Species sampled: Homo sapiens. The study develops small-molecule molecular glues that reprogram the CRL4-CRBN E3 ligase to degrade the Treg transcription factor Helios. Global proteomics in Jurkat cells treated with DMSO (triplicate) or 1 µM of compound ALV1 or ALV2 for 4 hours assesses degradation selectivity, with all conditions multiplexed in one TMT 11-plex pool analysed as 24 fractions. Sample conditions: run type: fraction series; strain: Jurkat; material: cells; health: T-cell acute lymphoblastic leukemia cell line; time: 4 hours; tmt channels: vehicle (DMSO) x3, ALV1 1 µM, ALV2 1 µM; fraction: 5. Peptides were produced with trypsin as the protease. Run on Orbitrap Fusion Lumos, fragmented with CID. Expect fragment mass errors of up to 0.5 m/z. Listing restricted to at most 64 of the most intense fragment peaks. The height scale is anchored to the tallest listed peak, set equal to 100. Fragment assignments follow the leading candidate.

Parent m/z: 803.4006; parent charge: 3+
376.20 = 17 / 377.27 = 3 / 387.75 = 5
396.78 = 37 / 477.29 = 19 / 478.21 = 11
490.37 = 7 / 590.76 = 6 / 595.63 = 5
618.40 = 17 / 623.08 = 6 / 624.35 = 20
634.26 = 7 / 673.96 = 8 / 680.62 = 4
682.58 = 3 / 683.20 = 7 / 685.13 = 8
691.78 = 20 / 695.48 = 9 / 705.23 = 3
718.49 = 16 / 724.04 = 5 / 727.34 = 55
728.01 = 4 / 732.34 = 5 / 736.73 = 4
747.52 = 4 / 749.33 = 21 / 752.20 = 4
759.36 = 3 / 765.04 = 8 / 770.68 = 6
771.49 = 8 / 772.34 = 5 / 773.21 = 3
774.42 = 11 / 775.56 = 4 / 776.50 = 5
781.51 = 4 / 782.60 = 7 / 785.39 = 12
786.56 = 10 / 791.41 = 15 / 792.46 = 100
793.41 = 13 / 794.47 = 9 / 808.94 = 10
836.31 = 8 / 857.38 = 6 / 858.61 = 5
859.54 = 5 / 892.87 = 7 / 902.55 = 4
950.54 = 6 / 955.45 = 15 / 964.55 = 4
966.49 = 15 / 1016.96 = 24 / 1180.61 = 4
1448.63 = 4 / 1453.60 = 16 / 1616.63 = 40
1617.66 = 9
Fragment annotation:
- 376.20: y1 +K[TMT6plex]
- 477.29: y2 +T
- 624.35: y3 +F
- 695.48: y4 +A
- 792.46: y5 +P
- 396.78: y5 2+
- 955.45: y6 +Y
- 490.37: b2 +[TMT6plex]-FL
- 618.40: b3 +Q
- 749.33: b4 +M
- 836.31: b5 +S
- 950.54: b6 +N
- 1180.61: b8 +DD
- 590.76: b8 2+
- 634.26: b9 2+ +S
- 691.78: b10 2+ +D
- 1453.60: b11 +A
- 727.34: b11 2+
- 1616.63: b12 +Y
- 808.94: b12 2+
- 857.38: b13 2+ +P
- 892.87: b14 2+ +A
- 966.49: b15 2+ +F
- 774.42: y5-H2O
- 732.34: b4-NH3
- 718.49: b11-H2O 2+
- 1016.96: b16 2+ or y16 2+
- 775.56: y5-H2O M+1
- 793.41: y5 M+1
- 1617.66: b12 M+1
ID: [TMT6plex]-FLQMSNDDSDAYPAFTK[TMT6plex]
Confidence in the match: 0.99
Mods: a TMT 6/10/11-plex tag on the N-terminus and a TMT 6/10/11-plex tag on K17; Elemental formula: C102[13C]8H164N22[15N]2O34S; Explained intensity: 73%; Precursor neutral mass: 2407.180 Da; Stretches of unproven order: F1-L2